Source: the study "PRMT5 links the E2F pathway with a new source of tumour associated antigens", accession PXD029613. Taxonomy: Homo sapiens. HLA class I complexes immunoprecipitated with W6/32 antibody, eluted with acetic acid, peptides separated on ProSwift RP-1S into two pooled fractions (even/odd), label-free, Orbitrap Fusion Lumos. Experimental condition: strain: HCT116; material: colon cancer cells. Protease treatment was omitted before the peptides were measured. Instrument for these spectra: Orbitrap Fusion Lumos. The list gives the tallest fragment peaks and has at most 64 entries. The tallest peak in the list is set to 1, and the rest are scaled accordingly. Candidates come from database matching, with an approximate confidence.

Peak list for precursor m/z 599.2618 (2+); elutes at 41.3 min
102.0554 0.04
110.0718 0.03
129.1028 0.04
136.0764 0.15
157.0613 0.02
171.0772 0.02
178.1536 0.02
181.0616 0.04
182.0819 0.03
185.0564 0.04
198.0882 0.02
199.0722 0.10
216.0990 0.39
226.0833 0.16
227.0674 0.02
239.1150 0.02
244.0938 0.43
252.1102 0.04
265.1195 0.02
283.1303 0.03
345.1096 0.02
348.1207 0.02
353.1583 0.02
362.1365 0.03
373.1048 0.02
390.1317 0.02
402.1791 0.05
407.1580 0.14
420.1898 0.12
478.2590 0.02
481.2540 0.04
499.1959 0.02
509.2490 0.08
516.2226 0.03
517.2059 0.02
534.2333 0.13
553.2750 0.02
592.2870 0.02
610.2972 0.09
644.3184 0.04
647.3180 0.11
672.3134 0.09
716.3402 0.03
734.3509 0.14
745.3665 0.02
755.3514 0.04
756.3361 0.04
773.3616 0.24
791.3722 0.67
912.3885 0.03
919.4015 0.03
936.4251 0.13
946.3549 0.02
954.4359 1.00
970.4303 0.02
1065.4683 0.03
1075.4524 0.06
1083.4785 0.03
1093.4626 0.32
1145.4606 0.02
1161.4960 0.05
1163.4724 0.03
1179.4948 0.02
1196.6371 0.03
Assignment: NEYGSINHTY [99%]
PTMs: none
Molecular formula: C52H72N14O19
Monoisotopic mass: 1196.5098 Da
Precursor mass error: -0.6 ppm
Intensity explained: 74%
Precursor neutral mass: 1196.509 Da
Peak assignments:
- 182.0819: y1 +Y
- 283.1303: y2 +T
- 420.1898: y3 +H
- 534.2333: y4 +N
- 647.3180: y5 +I
- 734.3509: y6 +S
- 791.3722: y7 +G
- 954.4359: y8 +Y
- 1083.4785: y9 +E
- 244.0938: b2 +NE
- 407.1580: b3 +Y
- 265.1195: y2-H2O
- 402.1791: y3-H2O
- 516.2226: y4-H2O
- 517.2059: y4-NH3
- 716.3402: y6-H2O
- 773.3616: y7-H2O
- 936.4251: y8-H2O
- 1065.4683: y9-H2O
- 226.0833: b2-H2O
- 227.0674: b2-NH3
- 390.1317: b3-NH3
- 216.0990: a2
- 239.1150: HT internal
- 252.1102: NH internal
- 353.1583: NHT internal
- 102.0554: immonium E
- 110.0718: immonium H
- 136.0764: immonium Y